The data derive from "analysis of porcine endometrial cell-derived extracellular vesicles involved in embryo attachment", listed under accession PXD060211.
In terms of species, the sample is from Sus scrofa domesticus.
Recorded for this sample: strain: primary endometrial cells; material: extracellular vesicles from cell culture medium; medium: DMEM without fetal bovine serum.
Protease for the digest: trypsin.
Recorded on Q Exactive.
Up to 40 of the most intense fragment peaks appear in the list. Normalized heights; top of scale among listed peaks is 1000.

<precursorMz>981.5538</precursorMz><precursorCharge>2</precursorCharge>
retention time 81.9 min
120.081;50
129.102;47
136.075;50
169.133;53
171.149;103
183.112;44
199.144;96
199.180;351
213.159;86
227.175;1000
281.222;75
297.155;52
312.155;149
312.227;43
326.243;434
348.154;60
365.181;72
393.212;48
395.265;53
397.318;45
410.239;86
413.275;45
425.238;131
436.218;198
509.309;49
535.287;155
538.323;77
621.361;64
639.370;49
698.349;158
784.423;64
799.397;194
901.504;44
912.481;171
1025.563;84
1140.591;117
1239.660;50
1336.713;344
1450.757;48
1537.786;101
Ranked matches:
1) LLVVSNPVDILTYVAW[Dioxidation]K	good
Modified residues: dioxidation on W16; Backbone bonds with an ion: 14 of 16; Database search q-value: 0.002
Fragment assignments:
* 129.102 = y1-H2O
* 136.075 = immonium Y
* 171.149 = int VV-CO
* 199.144 = int VV
* 199.180 = a2
* 213.159 = int LV
* 227.175 = b2
* 312.155 = int PVD
* 312.227 = int LVV
* 326.243 = b3
* 348.154 = y2-NH3
* 365.181 = y2
* 425.238 = int PVDI
* 436.218 = y3
* 535.287 = y4
* 538.323 = int PVDIL
* 639.370 = int PVDILT
* 698.349 = y5
* 799.397 = y6
* 912.481 = y7
* 1025.563 = y8
* 1140.591 = y9
* 1239.660 = y10
* 1336.713 = y11
* 1450.757 = y12
* 1537.786 = y13